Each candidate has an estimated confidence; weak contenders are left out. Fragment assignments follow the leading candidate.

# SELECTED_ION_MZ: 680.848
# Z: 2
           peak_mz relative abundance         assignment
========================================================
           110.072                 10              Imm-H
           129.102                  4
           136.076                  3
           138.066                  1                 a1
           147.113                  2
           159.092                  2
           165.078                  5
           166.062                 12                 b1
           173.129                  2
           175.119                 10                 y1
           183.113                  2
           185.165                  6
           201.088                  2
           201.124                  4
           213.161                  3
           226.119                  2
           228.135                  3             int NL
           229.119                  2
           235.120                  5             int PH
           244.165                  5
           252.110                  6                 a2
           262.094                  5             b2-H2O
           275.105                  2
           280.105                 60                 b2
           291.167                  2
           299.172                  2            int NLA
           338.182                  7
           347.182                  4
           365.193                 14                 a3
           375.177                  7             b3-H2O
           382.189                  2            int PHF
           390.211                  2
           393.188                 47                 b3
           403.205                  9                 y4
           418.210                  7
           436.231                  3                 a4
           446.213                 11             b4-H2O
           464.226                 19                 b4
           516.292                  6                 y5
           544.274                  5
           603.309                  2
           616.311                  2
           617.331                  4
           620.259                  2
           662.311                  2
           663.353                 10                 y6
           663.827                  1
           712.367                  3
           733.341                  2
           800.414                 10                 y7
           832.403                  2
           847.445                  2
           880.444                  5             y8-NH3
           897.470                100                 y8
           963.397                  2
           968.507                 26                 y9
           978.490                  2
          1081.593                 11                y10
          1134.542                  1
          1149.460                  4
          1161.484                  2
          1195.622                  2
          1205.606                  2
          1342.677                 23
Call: [Formyl]-HNLAPHFIGGNR
Chance of being right: 0.85
Mods: formylation on the N-terminus
Theoretical neutral mass: 1359.6796 Da
Bonds covered: 9 of 11
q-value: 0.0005
Protein match: Biotin carboxylase (SMACR_09567, A0A8S8ZG96)
Location: 19-30
Protein's organism: Sordaria macrospora
Precursor neutral mass: 1359.681 Da

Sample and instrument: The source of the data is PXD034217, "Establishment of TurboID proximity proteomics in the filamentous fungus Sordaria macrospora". The biological source of the sample is Sordaria macrospora. Experimental condition: material: mycelium; medium: Sordaria Westergaard's medium with 50 nM biotin and 40 mg/L arginine; time: 4 days growth; treatment: biotin boost 10 µM, 30 min; extract: biotin affinity purification (Strep-Tactin). Protein cleavage by trypsin. What were the spectra measured on? Q Exactive HF. Note that fragments of known charge are reported as if singly charged.